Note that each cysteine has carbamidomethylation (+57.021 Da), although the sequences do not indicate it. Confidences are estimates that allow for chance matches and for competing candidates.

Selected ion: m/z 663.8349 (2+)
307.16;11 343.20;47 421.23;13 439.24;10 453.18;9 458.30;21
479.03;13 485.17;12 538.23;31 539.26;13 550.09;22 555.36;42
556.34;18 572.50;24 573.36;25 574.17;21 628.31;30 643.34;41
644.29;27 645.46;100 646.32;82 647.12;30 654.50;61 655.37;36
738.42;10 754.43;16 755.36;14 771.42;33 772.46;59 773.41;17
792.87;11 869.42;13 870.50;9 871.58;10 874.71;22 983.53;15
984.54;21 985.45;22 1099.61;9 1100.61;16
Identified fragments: y(3) +PAR = 343.20, y(4) +D = 458.30, y(6) +AN = 643.34, y(7) +Q = 771.42, y(8) +V = 870.50, y(9) +N[Deamidated] = 985.45, y(10) +D = 1100.61, b(5) = 556.34, b(8) +QAN = 869.42, b(9) +D = 984.54, y(7)-17 = 754.43, b(4)-18 = 439.24, b(5)-18 = 538.23, b(7)-17 = 738.42, p-18^2 = 654.50
Possible identities:
1) LLDN[Deamidated]VQANDPAR (55%)
2) LLDNVQAN[Deamidated]DPAR (25%)
3) LLDNVQ[Deamidated]ANDPAR (15%)
These differ only in where the modification sits.
Protein match: Transcription regulatory protein SNF12 (SNF12, P53628) | Protein positions: 164-175 | Species: Saccharomyces cerevisiae | Neutral mass: 1325.655 Da

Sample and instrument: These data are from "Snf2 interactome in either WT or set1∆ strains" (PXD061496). organism=Saccharomyces cerevisiae. The sample: material: Snf2-GFP affinity purification; extract: GFP nanobody pull-down, in-gel trypsin digest. Protease: trypsin. Measurements were performed with Orbitrap Fusion as the instrument. Fragments were measured at unit resolution, so match them within 0.5 m/z.